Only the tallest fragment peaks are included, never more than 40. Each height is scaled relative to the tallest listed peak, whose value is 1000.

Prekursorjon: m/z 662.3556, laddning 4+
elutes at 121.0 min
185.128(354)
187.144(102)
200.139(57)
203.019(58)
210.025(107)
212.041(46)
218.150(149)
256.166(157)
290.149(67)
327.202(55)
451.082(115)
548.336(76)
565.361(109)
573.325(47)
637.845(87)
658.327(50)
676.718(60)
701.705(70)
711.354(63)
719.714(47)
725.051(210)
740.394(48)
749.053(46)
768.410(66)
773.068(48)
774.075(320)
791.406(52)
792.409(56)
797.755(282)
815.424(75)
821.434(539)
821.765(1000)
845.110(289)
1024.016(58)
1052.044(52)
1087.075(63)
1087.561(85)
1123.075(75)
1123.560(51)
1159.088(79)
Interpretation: LAAAFAVSRLEQDEYALRSHSLAK 90%
PTMs: none; Calculated monoisotopic mass: 2645.3925 Da; Cleavages seen: 8 of 23; Protein match: Trifunctional enzyme subunit beta, mitochondrial (HADHB, P55084); Taxon: Homo sapiens; Observed mass: 2645.393 Da; Residues whose order the peaks leave open: A6-D13, Y15-L22, A23-K24
Ions assigned: 821.765 is y(22)+++ iso1, 821.434 is y(22)+++, 185.128 is b(2), 774.075 is y(20)+++, 845.110 is y(23)+++, 797.755 is y(21)+++, 725.051 is y(19)+++, 256.166 is b(3), 218.150 is y(2), 637.845 is y(11)++, 290.149 is internal AAF, 1087.075 is y(19)++, 200.139 is y(2)-H2O, 327.202 is b(4), 573.325 is y(10)++

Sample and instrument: Species listed for the study: Homo sapiens and Mus musculus. Proteolysis: trypsin. Acquired on Q Exactive.